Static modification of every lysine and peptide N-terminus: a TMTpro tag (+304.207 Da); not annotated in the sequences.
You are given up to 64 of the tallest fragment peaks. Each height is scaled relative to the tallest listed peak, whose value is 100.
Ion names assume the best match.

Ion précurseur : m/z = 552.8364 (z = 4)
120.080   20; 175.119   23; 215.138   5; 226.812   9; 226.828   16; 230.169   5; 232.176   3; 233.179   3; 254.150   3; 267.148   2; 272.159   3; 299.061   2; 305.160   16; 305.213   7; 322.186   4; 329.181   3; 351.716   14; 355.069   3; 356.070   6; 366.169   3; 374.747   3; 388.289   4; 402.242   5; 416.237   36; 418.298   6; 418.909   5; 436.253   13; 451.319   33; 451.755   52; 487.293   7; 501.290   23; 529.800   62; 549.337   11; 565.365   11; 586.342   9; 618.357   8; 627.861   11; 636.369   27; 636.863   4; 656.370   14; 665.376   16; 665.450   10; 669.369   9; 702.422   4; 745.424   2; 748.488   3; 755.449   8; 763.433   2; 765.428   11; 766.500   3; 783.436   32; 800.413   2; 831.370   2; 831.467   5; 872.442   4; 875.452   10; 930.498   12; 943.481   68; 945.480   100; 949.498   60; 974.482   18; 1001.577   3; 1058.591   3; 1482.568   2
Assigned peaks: 451.319: y1 +K | 665.450: y3 +LT | 766.500: y4 +T | 418.298: b1 +L | 565.365: b2 +F | 702.422: b3 +H | 351.716: b3++ | 831.467: b4 +E | 416.237: b4++ | 451.755: b5++ +A | 1001.577: b6 +V | 501.290: b6++ | 1058.591: b7 +G | 529.800: b7++ | 586.342: b8++ +L | 636.863: b9++ +T | 665.376: b10++ +G | 748.488: y4-H2O | 374.747: y4-H2O++ | 627.861: b9-H2O++ | 656.370: b10-H2O++ | 763.433: b12-H2O++ | 254.150: internal-GLT-H2O | 272.159: internal-GLT | 329.181: internal-GLTG | 120.080: immonium F | 305.213: intact tag
Call: LFHEAVGLTGITLTK
Assignment confidence: almost certain, 99%
Alternatives: none
Molecular formula: C90[13C]14H172N20[15N]4O27 | Explained intensity: 41% | Bond coverage: 13 of 14 | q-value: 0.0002 | Neutral mass: 2207.316 Da | Order taken from the database: L13-T14

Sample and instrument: Digested with trypsin. Acquisition was done on Orbitrap Fusion Lumos.